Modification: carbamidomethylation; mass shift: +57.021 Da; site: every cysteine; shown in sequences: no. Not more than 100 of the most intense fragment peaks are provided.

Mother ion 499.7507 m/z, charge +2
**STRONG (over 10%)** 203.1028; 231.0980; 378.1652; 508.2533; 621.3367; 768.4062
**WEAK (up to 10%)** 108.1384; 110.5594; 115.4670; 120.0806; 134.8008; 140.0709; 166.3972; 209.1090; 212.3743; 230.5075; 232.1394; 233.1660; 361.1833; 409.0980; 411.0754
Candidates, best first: {"TEFLFEGR": "99%"}
Modifications: none; Molecular formula: C46H67N11O14; Monoisotopic mass: 997.4869 Da; Precursor error: -0.0 ppm; Matched intensity: 84%; Bond coverage: 5 of 7; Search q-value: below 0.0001; Taxon: Ferrimicrobium acidiphilum; Observed mass: 997.487 Da; Residues whose order the peaks leave open: T1-E2, G7-R8
Interpreted peaks: 120.0806 is imm F, 203.1028 is a2, 231.0980 is b2, 232.1394 is y2, 361.1833 is y3, 378.1652 is b3, 508.2533 is y4, 621.3367 is y5, 768.4062 is y6

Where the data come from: Species: Ferrimicrobium acidiphilum DSM 19497. The protein sample was treated with trypsin for digestion. The spectra come from Orbitrap Fusion, and fragmentation was by HCD.